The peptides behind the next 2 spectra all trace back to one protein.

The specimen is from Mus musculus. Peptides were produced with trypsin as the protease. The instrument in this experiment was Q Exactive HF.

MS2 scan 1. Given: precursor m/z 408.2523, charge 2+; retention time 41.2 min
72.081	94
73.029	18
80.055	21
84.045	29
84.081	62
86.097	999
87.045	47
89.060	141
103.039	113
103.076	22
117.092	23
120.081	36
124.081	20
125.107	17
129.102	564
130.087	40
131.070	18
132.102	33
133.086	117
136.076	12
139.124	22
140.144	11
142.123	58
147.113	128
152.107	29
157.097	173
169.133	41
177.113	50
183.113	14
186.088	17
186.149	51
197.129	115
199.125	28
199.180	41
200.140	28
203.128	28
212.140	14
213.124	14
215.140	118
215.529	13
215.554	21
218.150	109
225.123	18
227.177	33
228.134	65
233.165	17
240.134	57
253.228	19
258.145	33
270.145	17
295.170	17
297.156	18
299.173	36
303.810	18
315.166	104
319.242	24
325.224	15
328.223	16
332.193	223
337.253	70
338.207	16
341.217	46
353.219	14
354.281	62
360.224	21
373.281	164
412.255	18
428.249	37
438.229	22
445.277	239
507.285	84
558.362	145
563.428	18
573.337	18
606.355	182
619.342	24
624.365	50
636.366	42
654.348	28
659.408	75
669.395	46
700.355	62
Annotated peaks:
147.113 y1
218.150 y2
332.193 y3
445.277 y4
558.362 y5
659.408 y6
157.097 b1
258.145 b2
669.395 b6
130.087 y1-NH3
200.140 y2-H2O
315.166 y3-NH3
428.249 y4-NH3
240.134 b2-H2O
353.219 b3-H2O
129.102 a1
186.088 internal NA
197.129 internal TL-H2O
199.180 internal LL-CO
215.140 internal TL
227.177 internal LL
228.134 internal LN
299.173 internal LNA
328.223 internal TLL
341.217 internal LLN
412.255 internal LLNA
84.081 immonium K-NH3
86.097 immonium L/I
Peptide: [Carbamyl]-LTLLNAK
Match confidence: very likely
Runners-up: none close

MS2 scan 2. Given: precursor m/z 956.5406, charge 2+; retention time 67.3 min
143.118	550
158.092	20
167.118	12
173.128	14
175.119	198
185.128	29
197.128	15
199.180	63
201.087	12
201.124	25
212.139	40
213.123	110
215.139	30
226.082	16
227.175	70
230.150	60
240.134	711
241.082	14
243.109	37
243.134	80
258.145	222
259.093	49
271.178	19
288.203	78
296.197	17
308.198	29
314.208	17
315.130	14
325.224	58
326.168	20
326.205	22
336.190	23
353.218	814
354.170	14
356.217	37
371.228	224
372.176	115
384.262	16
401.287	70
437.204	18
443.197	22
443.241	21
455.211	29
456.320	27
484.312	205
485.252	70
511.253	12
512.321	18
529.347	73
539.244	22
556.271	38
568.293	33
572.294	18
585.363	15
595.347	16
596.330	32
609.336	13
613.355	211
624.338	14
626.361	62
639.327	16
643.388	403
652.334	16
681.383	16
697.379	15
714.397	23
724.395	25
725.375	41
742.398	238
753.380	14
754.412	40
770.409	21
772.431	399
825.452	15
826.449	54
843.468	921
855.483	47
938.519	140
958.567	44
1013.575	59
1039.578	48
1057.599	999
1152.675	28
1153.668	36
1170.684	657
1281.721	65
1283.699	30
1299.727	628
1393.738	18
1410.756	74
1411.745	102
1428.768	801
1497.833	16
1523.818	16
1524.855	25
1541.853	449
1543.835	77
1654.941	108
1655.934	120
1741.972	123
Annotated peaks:
175.119 y1
288.203 y2
401.287 y3
529.347 y4
643.388 y5
772.431 y6
843.468 y7
1057.599 y9
1170.684 y10
1299.727 y11
1428.768 y12
1541.853 y13
1654.941 y14
1741.972 y15
258.145 b2
371.228 b3
484.312 b4
613.355 b5
742.398 b6
855.483 b7
158.092 y1-NH3
271.178 y2-NH3
384.262 y3-NH3
512.321 y4-NH3
626.361 y5-NH3
825.452 y7-H2O
826.449 y7-NH3
1152.675 y10-H2O
1281.721 y11-H2O
1410.756 y12-H2O
1411.745 y12-NH3
240.134 b2-H2O
353.218 b3-H2O
595.347 b5-H2O
938.519 b8-H2O
143.118 a1
230.150 a2
456.320 a4
585.363 a5
173.128 internal SL-CO
185.128 internal LA
197.128 internal LT-H2O
199.180 internal LL-CO
201.087 internal AE
201.124 internal SL
215.139 internal LT
227.175 internal LL
241.082 internal EE-H2O
243.109 internal NQ
243.134 internal LE
259.093 internal EE
296.197 internal SLL-H2O
314.208 internal SLL
315.130 internal AEN
356.217 internal LLE
372.176 internal LEE
1153.668 y10-H2O M+1
1655.934 y14 M+1
Peptide: [Carbamidomethyl]-LSLLEELTLAENQLLR
Match confidence: very likely
Runners-up: none close

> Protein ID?
Mimecan (Ogn, Q62000).

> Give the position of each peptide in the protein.
LSLLEELTLAENQLLR (166-181), LTLLNAK (189-195).

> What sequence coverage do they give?
23 of its 298 residues (8%).